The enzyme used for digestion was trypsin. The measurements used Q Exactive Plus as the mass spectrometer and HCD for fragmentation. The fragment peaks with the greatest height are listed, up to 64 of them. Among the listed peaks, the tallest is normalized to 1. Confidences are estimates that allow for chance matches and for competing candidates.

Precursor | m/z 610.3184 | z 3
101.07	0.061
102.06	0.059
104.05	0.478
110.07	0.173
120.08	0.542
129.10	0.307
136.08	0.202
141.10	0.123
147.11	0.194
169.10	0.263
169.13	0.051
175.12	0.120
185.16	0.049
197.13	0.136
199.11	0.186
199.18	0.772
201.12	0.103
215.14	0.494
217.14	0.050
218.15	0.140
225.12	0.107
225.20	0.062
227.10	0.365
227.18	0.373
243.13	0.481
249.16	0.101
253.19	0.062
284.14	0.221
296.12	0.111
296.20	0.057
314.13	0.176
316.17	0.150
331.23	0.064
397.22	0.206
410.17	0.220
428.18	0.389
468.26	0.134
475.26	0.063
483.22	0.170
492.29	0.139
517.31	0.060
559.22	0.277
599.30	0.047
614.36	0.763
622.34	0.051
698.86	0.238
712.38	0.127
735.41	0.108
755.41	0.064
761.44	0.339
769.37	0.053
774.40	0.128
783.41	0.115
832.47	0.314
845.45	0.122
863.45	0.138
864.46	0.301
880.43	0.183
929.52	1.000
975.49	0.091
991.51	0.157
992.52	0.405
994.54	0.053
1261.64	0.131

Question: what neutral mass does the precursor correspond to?
Mass (neutral) 1827.933 Da, computed as (m/z − 1.00728) × 3.

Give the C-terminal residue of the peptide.
K, lysine.

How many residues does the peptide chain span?
16 residues in total.

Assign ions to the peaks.
147.11 (y1); 218.15 (y2); 331.23 (y3); 517.31 (y4); 614.36 (y5); 761.44 (y6); 832.47 (y7); 929.52 (y8); 1261.64 (y11); 243.13 (b2); 769.37 (b7); 129.10 (y1-H2O); 201.12 (y2-NH3); 225.12 (b2-H2O); 102.06 (a1); 215.14 (a2); 296.12 (int(PES-H2O)); 314.13 (int(PES)); 316.17 (int(PAF)); 397.22 (int(PWL)); 428.18 (int(PESN)); 468.26 (int(PWLA)); 559.22 (int(PESNM)); 599.30 (int(PAFPW)); 712.38 (int(PAFPWL)); 104.05 (immonium M); 120.08 (immonium F)

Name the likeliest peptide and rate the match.
#1 ELVPESNMPAFPWLAK (prob. 99%)